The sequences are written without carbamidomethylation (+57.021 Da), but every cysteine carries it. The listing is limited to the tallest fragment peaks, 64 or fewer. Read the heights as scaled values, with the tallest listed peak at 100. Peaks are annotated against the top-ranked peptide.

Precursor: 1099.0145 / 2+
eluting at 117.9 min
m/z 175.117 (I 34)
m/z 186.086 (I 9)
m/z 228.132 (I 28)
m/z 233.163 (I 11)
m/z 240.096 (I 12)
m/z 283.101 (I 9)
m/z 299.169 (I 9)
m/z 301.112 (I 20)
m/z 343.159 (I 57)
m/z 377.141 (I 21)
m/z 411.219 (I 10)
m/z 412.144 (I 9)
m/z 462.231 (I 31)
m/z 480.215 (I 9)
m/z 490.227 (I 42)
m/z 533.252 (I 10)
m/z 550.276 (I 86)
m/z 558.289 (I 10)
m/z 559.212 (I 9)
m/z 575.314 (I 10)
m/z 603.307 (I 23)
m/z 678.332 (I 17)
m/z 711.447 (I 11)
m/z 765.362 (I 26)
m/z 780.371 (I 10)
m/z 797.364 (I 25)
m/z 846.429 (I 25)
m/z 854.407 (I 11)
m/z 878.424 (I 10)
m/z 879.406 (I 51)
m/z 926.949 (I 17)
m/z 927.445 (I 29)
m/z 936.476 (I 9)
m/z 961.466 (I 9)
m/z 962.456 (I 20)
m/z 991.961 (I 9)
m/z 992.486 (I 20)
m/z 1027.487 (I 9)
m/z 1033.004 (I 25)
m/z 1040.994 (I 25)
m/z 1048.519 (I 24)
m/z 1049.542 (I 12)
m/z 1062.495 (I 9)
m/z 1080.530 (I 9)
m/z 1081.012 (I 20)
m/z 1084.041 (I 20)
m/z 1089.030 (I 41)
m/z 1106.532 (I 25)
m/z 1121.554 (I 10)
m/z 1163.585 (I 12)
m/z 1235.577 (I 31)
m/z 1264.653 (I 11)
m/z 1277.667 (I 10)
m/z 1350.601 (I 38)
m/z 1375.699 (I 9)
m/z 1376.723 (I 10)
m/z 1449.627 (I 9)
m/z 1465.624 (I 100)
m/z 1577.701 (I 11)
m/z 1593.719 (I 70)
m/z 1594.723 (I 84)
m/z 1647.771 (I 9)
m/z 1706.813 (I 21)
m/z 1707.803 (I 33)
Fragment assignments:
175.117	y_1 +R
550.276	y_4 +PFM
678.332	y_5 +Q
765.362	y_6 +S
879.406	y_7 +N
992.486	y_8 +I
1106.532	y_9 +N
1235.577	y_10 +E
1350.601	y_11 +D
1465.624	y_12 +D
1593.719	y_13 +K
797.364	y_13^2
1706.813	y_14 +L
927.445	y_15^2 +F
228.132	b_3 +GGL
343.159	b_4 +D
490.227	b_5 +F
603.307	b_6 +L
846.429	b_8 +KD
961.466	b_9 +D
533.252	y_4-NH3
462.231	a_5
575.314	a_6
1594.723	y_13 iso1
1707.803	y_14 iso1
Possible sequences:
- GGLDFLKDDENINSQPFMR selected as M+1 | 90%
Modified residues: none
Elemental formula: C95H146N26O32S
Backbone bonds with an ion: 14 of 18
Observed mass: 2196.014 Da (M+1 peak)
Order not fixed by the main ion series: G1-L3, P16-M18

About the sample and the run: Proteins were proteolysed with trypsin. Instrument: Q Exactive; fragmentation: HCD.